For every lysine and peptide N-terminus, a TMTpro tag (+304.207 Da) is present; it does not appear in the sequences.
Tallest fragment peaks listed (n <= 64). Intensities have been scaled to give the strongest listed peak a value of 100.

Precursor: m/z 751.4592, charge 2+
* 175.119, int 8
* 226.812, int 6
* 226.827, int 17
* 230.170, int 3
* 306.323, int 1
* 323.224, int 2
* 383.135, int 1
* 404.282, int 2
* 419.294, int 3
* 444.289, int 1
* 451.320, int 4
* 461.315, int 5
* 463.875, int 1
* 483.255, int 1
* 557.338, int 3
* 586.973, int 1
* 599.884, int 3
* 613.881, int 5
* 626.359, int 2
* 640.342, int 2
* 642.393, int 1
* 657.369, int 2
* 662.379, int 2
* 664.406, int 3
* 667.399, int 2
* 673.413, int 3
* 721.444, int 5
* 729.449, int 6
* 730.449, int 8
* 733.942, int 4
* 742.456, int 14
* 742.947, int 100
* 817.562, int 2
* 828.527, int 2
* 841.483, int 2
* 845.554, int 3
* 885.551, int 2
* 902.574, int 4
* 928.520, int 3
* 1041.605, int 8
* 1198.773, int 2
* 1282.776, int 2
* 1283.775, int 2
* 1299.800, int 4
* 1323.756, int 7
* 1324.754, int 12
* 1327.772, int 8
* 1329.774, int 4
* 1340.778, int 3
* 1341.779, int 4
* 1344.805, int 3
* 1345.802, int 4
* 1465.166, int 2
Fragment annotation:
| m/z | ion |
|---|---|
| 175.119 | y1+ +R |
| 657.369 | y7+ |
| 841.483 | y9+ +AL |
| 928.520 | y10+ +S |
| 1041.605 | y11+ +L |
| 461.315 | b1+ +R |
| 845.554 | b5+ |
| 902.574 | b6+ +G |
| 557.338 | b9++ +PGG |
| 613.881 | b10++ +L |
| 664.406 | b11++ +T |
| 640.342 | y7-NH3+ |
| 828.527 | b5-NH3+ |
| 885.551 | b6-NH3+ |
| 817.562 | a5+ |
| 742.456 | prec-H2O++ |
| 742.947 | prec-NH3++ |
Call: RLSALGPGGLTR
Conf.: 0.50
Other candidates: RISALGPGGLTR, 0.50
These differ only by I and L, which have the same mass.
Measured neutral mass: 1500.904 Da

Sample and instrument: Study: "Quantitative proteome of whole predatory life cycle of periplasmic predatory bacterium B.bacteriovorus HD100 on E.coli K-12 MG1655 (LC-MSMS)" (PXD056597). This one is from Bdellovibrio bacteriovorus HD100. The sample: strain: HD100 and K-12 MG1655; material: cell pellet; genotype: wild type; medium: Ca/HEPES buffer. The peptides come from proteins digested with trypsin. What were the spectra measured on? Orbitrap Fusion Lumos.